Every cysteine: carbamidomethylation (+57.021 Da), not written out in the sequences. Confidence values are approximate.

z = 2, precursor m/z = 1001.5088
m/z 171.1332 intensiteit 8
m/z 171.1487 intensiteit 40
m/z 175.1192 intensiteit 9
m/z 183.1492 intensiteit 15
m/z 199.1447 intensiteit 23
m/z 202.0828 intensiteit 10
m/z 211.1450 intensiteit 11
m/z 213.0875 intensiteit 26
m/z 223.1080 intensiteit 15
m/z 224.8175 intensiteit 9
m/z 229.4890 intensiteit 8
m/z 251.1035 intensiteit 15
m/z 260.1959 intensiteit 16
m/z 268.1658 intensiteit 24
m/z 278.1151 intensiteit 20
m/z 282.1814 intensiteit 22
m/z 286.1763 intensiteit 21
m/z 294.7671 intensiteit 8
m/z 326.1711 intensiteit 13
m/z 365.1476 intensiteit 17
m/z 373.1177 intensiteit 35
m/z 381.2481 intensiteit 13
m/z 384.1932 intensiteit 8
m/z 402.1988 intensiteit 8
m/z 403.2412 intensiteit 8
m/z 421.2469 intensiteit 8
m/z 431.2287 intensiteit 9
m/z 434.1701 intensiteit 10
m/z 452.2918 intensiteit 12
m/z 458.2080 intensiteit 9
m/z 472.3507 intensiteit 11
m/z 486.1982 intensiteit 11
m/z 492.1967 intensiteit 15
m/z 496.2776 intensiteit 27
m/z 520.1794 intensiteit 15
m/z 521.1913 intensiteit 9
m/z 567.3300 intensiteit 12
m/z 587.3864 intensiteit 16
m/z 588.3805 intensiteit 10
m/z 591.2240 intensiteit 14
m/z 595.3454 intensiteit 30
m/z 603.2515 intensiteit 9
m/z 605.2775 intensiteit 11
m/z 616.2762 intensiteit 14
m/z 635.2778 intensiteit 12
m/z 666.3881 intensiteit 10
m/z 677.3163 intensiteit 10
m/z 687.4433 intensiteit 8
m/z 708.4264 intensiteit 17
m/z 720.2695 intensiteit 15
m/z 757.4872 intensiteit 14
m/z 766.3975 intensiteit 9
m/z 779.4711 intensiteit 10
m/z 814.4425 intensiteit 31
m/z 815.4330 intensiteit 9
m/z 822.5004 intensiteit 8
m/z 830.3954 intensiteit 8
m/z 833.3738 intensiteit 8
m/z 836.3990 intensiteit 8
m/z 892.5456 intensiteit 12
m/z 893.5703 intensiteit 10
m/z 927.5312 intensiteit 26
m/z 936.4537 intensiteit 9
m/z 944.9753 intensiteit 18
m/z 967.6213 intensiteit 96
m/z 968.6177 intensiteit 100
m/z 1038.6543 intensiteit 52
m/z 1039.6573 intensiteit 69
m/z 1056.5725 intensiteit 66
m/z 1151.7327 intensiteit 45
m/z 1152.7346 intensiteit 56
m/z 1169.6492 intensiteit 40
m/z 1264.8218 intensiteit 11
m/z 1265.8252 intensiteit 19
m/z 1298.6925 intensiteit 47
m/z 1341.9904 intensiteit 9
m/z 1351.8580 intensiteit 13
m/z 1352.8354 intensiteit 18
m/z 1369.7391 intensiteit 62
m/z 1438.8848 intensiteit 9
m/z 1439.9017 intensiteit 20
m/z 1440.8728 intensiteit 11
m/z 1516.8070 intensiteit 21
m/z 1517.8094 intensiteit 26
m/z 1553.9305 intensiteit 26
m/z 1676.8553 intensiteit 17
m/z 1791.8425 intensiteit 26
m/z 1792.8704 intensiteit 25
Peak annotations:
175.1192: y1 +R
814.4425: y6
927.5312: y7 +I
1056.5725: y8 +E
1169.6492: y9 +I
1298.6925: y10 +E
1369.7391: y11 +A
1516.8070: y12 +F
1676.8553: y13 +C
1791.8425: y14 +D
944.9753: y15^2 +P
211.1450: b2 +LP
326.1711: b3 +D
486.1982: b4 +C
830.3954: y13-NH3^2
936.4537: y15-NH3^2
183.1492: a2
458.2080: a4
373.1177: int. PDC
591.2240: int. PDCFA
720.2695: int. PDCFAE
1517.8094: y12 13C
Hits:
1) LPDCFAEIEISYYLLR: 0.99
Modifications: only the fixed ones
Chemical formula: C93H140N20O27S
Monoisotopic mass: 2000.9918 Da
Intensity explained: 30%
Order not fixed by the main ion series: S11-L15
Probable co-eluting peptide: VVSYNSSLLAPIAVDVILK, charge 2, m/z 1001.09; its peaks: b2 199.1447, y2 260.1959, b3 286.1763, y4 472.3507, y7 757.4872, y9 967.6213, y10 1038.6543, y12 1264.8218, y13 1351.8580, y14 1438.8848

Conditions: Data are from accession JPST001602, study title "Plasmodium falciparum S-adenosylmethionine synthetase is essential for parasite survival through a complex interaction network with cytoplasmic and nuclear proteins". Sample conditions: organism: Plasmodium falciparum; strain: NF54; extract: streptavidin pull-down of biotinylated proteins; method: nanoLC-MS/MS Orbitrap Exploris 480 DDA positive mode. Peptides were produced with trypsin as the protease. How were the ions fragmented? By HCD.